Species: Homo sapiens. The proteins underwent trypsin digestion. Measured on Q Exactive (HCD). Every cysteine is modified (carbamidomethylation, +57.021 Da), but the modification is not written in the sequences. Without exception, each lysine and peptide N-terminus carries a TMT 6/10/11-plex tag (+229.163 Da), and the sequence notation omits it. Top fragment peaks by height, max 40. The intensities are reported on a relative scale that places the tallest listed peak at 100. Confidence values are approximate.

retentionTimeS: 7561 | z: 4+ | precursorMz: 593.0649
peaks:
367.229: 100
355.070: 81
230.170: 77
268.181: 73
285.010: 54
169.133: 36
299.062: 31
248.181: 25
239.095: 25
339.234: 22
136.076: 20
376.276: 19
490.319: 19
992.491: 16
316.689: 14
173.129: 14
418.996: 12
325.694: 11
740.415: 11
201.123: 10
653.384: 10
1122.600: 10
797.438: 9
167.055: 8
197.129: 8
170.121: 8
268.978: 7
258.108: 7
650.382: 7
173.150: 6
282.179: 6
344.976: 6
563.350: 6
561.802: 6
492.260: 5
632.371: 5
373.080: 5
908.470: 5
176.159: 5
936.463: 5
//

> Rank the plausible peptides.
HPVSLEQYLM[+15.9949]EGSYNK - 90%

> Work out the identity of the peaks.
- 367.23: b1
- 230.17: cleaved tag
- 339.23: a1
- 136.08: imm Y
- 376.28: y1
- 490.32: y2
- 316.69: b4-H2O++
- 325.69: b4++
- 740.42: y4
- 653.38: y3
- 1122.60: y8-CH4SO
- 797.44: y5
- 650.38: b4
- 282.18: b3++
- 563.35: b3
- 632.37: b4-H2O
- 908.47: y6-H2O